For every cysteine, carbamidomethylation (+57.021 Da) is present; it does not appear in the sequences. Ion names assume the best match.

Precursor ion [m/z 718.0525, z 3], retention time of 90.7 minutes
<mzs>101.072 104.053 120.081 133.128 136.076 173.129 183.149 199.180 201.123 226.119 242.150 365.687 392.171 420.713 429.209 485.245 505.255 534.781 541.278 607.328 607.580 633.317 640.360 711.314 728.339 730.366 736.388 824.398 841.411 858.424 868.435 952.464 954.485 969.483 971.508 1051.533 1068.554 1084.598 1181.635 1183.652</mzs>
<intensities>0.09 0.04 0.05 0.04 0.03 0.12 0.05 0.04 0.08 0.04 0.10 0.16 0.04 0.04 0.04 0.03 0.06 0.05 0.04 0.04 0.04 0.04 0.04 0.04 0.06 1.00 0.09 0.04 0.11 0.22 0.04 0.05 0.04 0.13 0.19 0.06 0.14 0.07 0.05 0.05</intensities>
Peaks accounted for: y3+ 392.171, y4+ 505.255, y5+ 633.317, y6+ 730.366, y6++ 365.687, y7+ 858.424, y8+ 971.508, y9+ 1084.598, y10+ 1183.652, b2+ 201.123, b4+ 429.209, b7+ 728.339, b9+ 969.483, b10+ 1068.554, b11+ 1181.635, y8-NH3+ 954.485, b7-NH3+ 711.314, b8-NH3+ 824.398, b9-NH3+ 952.464, b10-NH3+ 1051.533, a2+ 173.129, int QP 226.119, int LQ 242.150, int PAMLQ 541.278, Imm-Q 101.072, Imm-M 104.053
Peptide: SLNNPAMLQVLLQPQLCGR
Conf.: 99%
Modified residues: only the fixed ones
Calculated monoisotopic mass: 2151.1293 Da
Precursor neutral mass: 2151.136 Da

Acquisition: Organism: Homo sapiens. Triplex SILAC-labelled cells treated with DMSO or lenalidomide; lysates digested, either anti-K-ε-GG (diGly) peptide enrichment or whole proteome; basic reversed-phase fractionation; LC-MS/MS on Q Exactive. The sample: extract: whole proteome; method: triplex SILAC (light/medium/heavy), basic reversed-phase fractionation, Q Exactive; silac mix: light DMSO, medium lenalidomide 1 uM, heavy lenalidomide 10 uM; fraction: 07. The protease used was trypsin. Method used for fragmentation: HCD.